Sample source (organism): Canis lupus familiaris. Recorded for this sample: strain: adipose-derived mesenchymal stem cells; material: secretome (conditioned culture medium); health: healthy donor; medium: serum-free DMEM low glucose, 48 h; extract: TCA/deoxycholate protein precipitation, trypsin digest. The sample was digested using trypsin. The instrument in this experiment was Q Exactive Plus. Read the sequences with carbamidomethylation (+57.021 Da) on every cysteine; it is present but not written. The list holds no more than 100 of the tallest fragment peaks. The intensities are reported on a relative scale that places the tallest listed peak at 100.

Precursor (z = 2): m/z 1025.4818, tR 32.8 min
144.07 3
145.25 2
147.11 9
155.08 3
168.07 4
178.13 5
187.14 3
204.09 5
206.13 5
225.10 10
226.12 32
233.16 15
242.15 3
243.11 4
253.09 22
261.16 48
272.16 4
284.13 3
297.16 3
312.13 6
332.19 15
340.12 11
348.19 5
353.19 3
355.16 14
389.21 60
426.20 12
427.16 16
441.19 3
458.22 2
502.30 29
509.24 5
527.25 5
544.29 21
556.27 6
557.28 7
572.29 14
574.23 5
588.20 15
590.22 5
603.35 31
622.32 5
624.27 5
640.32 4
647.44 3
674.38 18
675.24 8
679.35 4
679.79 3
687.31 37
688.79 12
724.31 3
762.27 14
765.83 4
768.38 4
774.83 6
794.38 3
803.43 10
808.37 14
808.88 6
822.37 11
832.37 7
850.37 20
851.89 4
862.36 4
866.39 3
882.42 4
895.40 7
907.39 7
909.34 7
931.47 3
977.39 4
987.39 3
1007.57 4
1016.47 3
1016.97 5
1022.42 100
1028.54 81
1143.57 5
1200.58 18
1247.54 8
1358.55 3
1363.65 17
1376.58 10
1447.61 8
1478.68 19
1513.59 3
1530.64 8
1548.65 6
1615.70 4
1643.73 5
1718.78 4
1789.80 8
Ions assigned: 147.11 = y1; 225.10 = internal SH; 226.12 = internal PQ; 233.16 = a2; 242.15 = internal LGA; 243.11 = internal GAN; 253.09 = internal HD; 261.16 = b2; 272.16 = internal TLG; 312.13 = internal SSH; 332.19 = y3; 340.12 = internal SHD; 348.19 = b3; 355.16 = internal PQE; 389.21 = y4; 426.20 = internal PQEA; 427.16 = internal SSHD; 502.30 = y5; 527.25 = internal PQEAT; 544.29 = a5; 572.29 = b5; 603.35 = y6; 624.27 = b11++; 674.38 = y7; 679.79 = b12-H2O++; 687.31 = b6; 688.79 = b12++; 724.31 = b13++; 765.83 = b14-H2O++; 774.83 = b14++; 803.43 = y8; 808.37 = y15++; 822.37 = b15-H2O++; 832.37 = b7-H2O; 850.37 = b7; 851.89 = y16++; 895.40 = b17++; 907.39 = b8; 1016.47 = p-H2O++; 1016.97 = p-NH3++; 1022.42 = b9; 1028.54 = y10; 1143.57 = y11; 1200.58 = y12; 1247.54 = b11; 1358.55 = b12-H2O; 1363.65 = y13; 1376.58 = b12; 1447.61 = b13; 1478.68 = y14; 1530.64 = b14-H2O; 1548.65 = b14; 1643.73 = b15-H2O; 1718.78 = b16; 1789.80 = b17
Sequences that fit:
  LFSSHDYGDPQEATLGANK (0.99)
Modified residues: none | Chemical formula: C89H132N24O32 | Theoretical neutral mass: 2048.9439 Da | Precursor error: +2.5 ppm | Explained intensity: 83% | Bond coverage: 16 of 18 | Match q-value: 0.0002 | Stretches of unproven order: L1-F2, P10-Q11